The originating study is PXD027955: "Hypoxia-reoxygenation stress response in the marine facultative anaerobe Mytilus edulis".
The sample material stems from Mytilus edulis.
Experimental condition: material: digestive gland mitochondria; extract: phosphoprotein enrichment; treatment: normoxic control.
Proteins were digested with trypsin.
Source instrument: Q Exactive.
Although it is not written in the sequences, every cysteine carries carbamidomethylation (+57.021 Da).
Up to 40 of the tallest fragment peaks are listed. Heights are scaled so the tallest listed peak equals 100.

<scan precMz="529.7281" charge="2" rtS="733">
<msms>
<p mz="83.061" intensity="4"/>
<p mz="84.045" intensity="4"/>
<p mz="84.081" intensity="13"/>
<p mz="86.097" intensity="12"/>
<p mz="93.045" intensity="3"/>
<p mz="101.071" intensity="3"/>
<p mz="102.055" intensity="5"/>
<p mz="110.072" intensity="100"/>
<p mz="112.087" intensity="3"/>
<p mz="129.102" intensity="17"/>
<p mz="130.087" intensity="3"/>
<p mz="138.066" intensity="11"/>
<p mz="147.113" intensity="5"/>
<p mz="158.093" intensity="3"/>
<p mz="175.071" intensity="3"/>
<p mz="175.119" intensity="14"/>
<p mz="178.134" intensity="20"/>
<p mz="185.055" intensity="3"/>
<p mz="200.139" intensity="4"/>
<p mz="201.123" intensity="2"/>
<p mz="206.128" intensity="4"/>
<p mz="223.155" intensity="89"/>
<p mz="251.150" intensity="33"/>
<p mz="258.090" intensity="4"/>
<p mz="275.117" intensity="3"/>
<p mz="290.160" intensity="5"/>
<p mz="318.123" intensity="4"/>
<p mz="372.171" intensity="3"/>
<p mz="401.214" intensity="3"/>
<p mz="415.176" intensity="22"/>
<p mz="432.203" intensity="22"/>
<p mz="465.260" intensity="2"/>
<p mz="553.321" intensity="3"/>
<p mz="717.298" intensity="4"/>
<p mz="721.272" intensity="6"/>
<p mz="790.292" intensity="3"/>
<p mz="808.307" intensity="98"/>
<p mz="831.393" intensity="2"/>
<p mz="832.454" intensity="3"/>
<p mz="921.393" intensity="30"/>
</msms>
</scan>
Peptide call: HISCEPCR
Conf.: confident
PTMs: only the fixed ones | Elemental formula: C41H67N15O14S2 | Theoretical neutral mass: 1057.4433 Da | Mass error: -1.6 ppm | Matched intensity: 79% | Bonds covered: 5 of 7 | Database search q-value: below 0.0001 | From protein: Mitochondrial inner membrane protease ATP23 (MEDL_23764, A0A8S3RN14)
Fragment ions:
175.119  y1+
432.203  y3+
721.272  y5+
808.307  y6+
921.393  y7+
251.150  b2+
158.093  y1-NH3+
318.123  y2-NH3+
415.176  y3-NH3+
790.292  y6-H2O+
223.155  a2+
201.123  internal IS
258.090  internal PC
84.045  imm E-H2O
86.097  imm L/I
102.055  imm E
110.072  imm H
112.087  imm R-NH3